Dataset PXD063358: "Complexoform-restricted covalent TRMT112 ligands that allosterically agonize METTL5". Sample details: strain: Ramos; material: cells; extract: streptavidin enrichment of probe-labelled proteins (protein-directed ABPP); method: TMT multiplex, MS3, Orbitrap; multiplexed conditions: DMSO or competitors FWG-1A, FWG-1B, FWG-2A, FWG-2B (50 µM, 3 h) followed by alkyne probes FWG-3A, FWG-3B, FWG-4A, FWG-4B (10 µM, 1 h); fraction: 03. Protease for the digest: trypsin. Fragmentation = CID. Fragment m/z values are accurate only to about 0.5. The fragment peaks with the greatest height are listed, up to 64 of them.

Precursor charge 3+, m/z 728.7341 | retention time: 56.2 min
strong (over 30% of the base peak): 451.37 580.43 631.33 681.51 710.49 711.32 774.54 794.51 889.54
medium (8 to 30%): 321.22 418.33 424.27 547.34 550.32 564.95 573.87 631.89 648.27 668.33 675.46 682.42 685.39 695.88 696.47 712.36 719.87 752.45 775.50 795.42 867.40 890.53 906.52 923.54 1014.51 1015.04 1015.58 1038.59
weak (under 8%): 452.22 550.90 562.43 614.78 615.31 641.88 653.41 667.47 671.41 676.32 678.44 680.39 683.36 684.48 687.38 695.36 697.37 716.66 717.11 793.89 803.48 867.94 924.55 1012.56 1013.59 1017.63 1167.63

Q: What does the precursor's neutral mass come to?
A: By the relation M = (m/z − 1.00728) × 3, M is 2183.180 Da.

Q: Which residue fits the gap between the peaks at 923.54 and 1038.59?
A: Observed difference: 115.05. Matching residue: aspartate (D). Residue mass: 115.03.

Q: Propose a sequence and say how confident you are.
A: IEQVDK[+304.2071]EDEITEK[+304.2071]
How sure: very high, 99%

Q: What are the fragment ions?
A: 451.37 (y1), 580.43 (y2), 681.51 (y3), 794.51 (y4), 923.54 (y5), 1038.59 (y6), 1167.63 (y7), 648.27 (y11+++), 1017.63 (b6), 573.87 (b7++), 631.33 (b8++), 695.88 (b9++), 752.45 (b10++), 867.40 (b12++), 562.43 (y2-H2O), 906.52 (y5-NH3), 564.95 (b7-H2O++), 682.42 (y3 M+1), 795.42 (y4 M+1), 924.55 (y5 M+1)

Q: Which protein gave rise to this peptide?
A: Nucleolar protein 58 (NOP58, Q9Y2X3), residues 445 to 457.

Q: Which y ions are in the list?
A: y1, y2, y3, y4, y5, y6, y7 and y11.

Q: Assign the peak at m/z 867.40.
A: The m/z 867.40 peak is b12++, meaning the first 12 residues (IEQVDKEDEITE), charge 2+.

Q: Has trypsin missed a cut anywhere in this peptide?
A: The chain stayed uncut after K6, which makes 1.